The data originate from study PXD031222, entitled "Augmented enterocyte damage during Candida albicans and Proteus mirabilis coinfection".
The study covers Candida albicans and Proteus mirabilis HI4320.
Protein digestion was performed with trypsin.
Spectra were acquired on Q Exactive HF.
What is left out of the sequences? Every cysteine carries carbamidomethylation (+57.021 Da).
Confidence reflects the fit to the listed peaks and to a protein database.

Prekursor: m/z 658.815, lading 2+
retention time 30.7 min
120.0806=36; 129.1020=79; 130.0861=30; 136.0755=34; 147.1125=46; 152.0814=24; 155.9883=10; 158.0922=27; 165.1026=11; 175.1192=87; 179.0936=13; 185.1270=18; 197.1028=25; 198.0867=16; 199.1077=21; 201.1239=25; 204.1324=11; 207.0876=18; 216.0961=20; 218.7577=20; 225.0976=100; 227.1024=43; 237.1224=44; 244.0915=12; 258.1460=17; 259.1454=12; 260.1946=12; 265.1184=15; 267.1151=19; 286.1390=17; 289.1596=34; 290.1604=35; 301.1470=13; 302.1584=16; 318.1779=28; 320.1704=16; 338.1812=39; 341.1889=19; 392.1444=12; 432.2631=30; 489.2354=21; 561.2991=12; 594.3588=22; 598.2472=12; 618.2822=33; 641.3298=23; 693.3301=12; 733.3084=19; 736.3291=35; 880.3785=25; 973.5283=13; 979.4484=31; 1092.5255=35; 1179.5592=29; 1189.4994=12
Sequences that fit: {"HSIVFDEAENR": "99%"}
Formula: C56H85N17O20
Share of listed intensity explained: 41%
Bonds covered: 9 of 10
Protein: Ornithine carbamoyltransferase (argI, B4F2M4)
Taxon: Proteus mirabilis
Fragment ions:
225.10	b2+
175.12	y1+
338.18	b3+
120.08	immonium F
1092.53	y9+
289.16	y2+
618.28	y5+
979.45	y8+
1179.56	y10+
158.09	y1-NH3+
197.10	a2+
880.38	y7+
489.24	y4+
733.31	y6+
207.09	b2-H2O+
320.17	b3-H2O+
392.14	internal FDE